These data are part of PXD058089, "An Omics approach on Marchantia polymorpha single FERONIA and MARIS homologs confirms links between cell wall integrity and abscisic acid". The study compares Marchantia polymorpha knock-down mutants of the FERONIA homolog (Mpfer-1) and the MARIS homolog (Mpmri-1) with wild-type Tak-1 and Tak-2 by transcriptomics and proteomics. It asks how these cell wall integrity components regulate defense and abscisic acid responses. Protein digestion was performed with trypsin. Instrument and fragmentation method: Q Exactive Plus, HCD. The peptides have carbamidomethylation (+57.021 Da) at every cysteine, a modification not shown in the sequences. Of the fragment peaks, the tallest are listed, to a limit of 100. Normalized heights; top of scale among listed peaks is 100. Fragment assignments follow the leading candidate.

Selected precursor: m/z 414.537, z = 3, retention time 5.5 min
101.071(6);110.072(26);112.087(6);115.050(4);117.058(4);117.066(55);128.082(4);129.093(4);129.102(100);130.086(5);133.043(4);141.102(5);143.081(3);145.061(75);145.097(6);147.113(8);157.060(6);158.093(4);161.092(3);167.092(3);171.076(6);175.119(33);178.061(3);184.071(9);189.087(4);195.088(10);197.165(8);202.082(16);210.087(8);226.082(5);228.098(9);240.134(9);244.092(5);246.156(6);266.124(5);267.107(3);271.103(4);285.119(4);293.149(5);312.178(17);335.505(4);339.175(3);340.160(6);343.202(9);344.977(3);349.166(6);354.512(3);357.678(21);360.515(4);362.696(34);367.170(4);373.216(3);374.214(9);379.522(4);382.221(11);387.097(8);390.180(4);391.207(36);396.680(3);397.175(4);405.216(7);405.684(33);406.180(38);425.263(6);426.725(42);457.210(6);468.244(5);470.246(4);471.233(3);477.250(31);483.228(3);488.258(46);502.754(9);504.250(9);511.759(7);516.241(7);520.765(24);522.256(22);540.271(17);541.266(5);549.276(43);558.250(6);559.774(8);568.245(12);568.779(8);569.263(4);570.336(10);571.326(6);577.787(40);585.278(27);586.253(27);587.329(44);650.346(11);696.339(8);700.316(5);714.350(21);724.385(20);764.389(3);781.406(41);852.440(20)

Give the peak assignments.
175.12 = y1 +R; 246.16 = y2 +A; 374.21 = y3 +Q; 488.26 = y4 +N; 587.33 = y5 +V; 724.39 = y6 +H; 362.70 = y6 2+; 781.41 = y7 +G; 391.21 = y7 2+; 852.44 = y8 +A; 426.73 = y8 2+; 477.25 = y9 2+ +T; 520.77 = y10 2+ +S; 549.28 = y11 2+ +G; 577.79 = y12 2+ +G; 145.06 = b2 +SG; 202.08 = b3 +G; 158.09 = y1-NH3; 470.25 = y4-H2O; 471.23 = y4-NH3; 468.24 = y9-H2O 2+; 511.76 = y10-H2O 2+; 540.27 = y11-H2O 2+; 568.78 = y12-H2O 2+; 184.07 = b3-H2O; 271.10 = b4-H2O; 117.07 = a2; 115.05 = internal-GG; 161.09 = internal-ST-CO; 167.09 = internal-GH-CO; 171.08 = internal-ST-H2O; 189.09 = internal-ST; 195.09 = internal-GH; 266.12 = internal-AGH; 367.17 = internal-TAGH; 101.07 = imm. Q; 110.07 = imm. H; 112.09 = imm. R-NH3

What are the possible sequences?
1. SGGSTAGHVNQAR: high, 99%

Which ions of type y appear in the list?
y1, y2, y3, y4, y5, y6, y7, y8, y9, y10, y11 and y12.